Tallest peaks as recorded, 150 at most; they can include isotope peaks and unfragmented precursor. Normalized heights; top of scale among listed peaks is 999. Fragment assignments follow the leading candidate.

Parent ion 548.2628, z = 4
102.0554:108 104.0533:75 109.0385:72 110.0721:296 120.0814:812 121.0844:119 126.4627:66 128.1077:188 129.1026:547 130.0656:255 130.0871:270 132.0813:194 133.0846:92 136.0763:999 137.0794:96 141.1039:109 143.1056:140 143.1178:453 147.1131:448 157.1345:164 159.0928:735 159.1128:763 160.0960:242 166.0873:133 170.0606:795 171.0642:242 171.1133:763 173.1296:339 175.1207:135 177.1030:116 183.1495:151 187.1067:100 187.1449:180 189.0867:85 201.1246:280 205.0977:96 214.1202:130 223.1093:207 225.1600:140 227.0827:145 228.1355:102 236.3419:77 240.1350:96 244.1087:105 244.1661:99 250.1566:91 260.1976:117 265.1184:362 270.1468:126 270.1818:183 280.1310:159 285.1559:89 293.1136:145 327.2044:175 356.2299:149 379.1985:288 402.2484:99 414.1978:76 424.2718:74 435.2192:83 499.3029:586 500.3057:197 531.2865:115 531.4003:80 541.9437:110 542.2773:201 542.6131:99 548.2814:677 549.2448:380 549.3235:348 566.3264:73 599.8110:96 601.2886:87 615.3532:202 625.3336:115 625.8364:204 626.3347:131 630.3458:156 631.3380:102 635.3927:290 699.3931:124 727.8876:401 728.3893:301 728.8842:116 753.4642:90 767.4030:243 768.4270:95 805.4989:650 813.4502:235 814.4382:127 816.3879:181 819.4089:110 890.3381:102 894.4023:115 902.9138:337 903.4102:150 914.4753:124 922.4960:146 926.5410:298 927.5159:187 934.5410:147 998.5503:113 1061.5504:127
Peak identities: 104.0533 (immonium M); 110.0721 (immonium H); 120.0814 (immonium F); 121.0844 (immonium F isotope); 173.1296 (a2); 175.1207 (y1); 201.1246 (b2); 250.1566 (y5 2+); 270.1468 (b3-H2O); 402.2484 (y4); 499.3029 (y5); 500.3057 (y5 isotope); 531.2865 (y9 2+); 599.8110 (y10 2+); 630.3458 (y6); 767.4030 (y7); 816.3879 (y14 2+); 914.4753 (y8); 1061.5504 (y9)
What it could be:
1. VTSVGDGDNFHFFHMPGGIR 99%
Modifications: none
Bonds covered: 10 of 19
Precursor neutral mass: 2189.022 Da

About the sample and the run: The sample derives from Saccharomyces cerevisiae. Sample conditions: material: mitochondria; genotype: wild type; method: Orbitrap Exploris 480, DDA positive mode. Proteins were digested with trypsin. Peptides were fragmented with HCD.